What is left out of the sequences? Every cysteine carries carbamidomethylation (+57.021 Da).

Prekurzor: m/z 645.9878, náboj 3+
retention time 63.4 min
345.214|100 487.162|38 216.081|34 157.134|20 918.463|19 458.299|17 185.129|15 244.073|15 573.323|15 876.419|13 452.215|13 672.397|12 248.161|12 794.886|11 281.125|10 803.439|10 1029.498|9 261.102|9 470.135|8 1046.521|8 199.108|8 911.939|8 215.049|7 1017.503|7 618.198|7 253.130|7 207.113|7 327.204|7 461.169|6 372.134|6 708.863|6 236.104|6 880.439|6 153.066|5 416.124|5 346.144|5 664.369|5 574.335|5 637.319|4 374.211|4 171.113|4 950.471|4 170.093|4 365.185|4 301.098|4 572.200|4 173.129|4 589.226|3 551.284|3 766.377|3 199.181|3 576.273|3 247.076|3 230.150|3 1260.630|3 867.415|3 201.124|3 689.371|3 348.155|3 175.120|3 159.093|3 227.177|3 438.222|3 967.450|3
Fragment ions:
ion	m/z
y(2) +W[Dioxidation]K	365.185
y(3) +S	452.215
y(4) +V	551.284
y(5) +L	664.369
y(7) +TD	880.439
y(8) +H	1017.503
y(10) +DK	1260.630
y(12) 2+ +GV	708.863
y(13) 2+ +D	766.377
y(14) 2+ +G	794.886
y(15) 2+ +Y	876.419
y(16) 2+ +A	911.939
b(2) +IA	185.129
y(2)-NH3	348.155
y(15)-H2O 2+	867.415
a(2)	157.134
imm W	159.093
Peptide: IAYGDGVDKHTDLVSW[Dioxidation]K, 0.90
Mods: dioxidation on W16
Chemical formula: C86H130N22O29
Monoisotopic mass: 1934.9374 Da
Explained intensity: 21%
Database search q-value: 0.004
Measured neutral mass: 1934.942 Da
Order taken from the database: G6-V7, D8-K9, T11-D12, W16-K17

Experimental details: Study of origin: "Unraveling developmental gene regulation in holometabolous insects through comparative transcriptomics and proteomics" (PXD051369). Origin (species): Bombyx mori. Sample conditions: material: whole animal; time: pupa, day 3 post-pupation; stage: pupa. The digesting enzyme was trypsin. Instrument: Orbitrap Exploris 480, HCD.